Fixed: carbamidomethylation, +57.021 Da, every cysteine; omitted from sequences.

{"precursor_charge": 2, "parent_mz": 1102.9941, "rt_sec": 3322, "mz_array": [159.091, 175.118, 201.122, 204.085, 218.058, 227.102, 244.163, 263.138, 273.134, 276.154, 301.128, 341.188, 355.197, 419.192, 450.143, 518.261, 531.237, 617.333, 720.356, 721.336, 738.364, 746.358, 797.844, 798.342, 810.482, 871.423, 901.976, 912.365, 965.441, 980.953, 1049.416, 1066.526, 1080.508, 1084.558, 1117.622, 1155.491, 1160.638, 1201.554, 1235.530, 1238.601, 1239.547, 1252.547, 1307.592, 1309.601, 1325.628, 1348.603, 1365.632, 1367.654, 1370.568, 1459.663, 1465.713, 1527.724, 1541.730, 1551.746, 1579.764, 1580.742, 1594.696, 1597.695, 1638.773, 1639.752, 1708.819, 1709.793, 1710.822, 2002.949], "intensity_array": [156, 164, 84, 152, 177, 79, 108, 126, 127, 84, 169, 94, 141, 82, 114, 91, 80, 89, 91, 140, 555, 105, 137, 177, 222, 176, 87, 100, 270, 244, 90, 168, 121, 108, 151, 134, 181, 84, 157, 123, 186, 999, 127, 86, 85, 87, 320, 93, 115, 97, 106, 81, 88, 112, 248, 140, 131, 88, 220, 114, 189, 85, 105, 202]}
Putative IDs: {"GCYSVSSVLPGCAEPWNHGK": "90%"}
PTMs: only the fixed ones | Molecular formula: C95H141N27O30S2 | Mass error: -1.9 ppm | Protein's organism: Homo sapiens | Order not shown by the fragments: G1-C2, Y3-V5, S7-V8, G11-E14, P15-N17, H18-K20
Interpreted peaks: {"341.188": "y3 +HGK", "738.364": "y6 +PWN", "1155.491": "y10", "1252.547": "y11 +P", "1365.632": "y12 +L", "1551.746": "y14 +SV", "1638.773": "y15 +S", "218.058": "b2 +GC", "721.336": "y6-NH3", "1235.530": "y11-NH3", "1348.603": "y12-NH3", "450.143": "b4-H2O", "159.091": "immonium W"}

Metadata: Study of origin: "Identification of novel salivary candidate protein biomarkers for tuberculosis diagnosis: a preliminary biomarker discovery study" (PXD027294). The analysed material came from Homo sapiens. Sample details: material: saliva. Digestion enzyme: trypsin. Instrument: Q Exactive, HCD.